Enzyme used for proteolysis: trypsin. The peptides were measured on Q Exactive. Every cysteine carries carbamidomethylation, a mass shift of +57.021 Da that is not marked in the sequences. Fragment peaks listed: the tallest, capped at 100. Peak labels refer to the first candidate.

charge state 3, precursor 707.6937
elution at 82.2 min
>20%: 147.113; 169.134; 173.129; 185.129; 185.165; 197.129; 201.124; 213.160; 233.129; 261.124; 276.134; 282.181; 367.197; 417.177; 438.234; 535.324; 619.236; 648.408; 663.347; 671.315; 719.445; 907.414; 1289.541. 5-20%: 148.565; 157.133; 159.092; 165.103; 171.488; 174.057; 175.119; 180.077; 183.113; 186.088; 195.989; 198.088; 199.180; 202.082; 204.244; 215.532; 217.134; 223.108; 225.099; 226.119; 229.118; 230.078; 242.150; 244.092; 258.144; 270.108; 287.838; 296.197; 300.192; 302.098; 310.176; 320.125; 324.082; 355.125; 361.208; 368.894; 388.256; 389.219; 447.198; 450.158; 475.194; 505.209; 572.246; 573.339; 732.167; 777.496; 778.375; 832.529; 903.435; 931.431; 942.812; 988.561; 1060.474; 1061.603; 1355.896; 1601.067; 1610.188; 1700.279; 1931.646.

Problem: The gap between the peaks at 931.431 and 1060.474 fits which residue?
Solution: Gap of 129.043 observed, consistent with residue mass 129.043 for glutamate (E).

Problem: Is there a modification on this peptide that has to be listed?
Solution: No, none.

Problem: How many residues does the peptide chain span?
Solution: Its length is 18 residues.

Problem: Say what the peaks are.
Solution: y1 +K = 147.113 | y3 +QL = 388.256 | y4 +F = 535.324 | y5 +L = 648.408 | y6 +A = 719.445 | y7 +I = 832.529 | y9 +ND = 1061.603 | b4 = 475.194 | b5 +P = 572.246 | b6 +V = 671.315 | b8 +PY = 931.431 | b9 +E = 1060.474 | b11 +ND = 1289.541 | b3-H2O = 320.125 | a2 = 223.108 | a4 = 447.198 | a8 = 903.435 | internal LFQ = 389.219 | internal PYEND = 619.236

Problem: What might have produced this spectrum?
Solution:
- SYSHPVPYENDIALFQLK - 0.99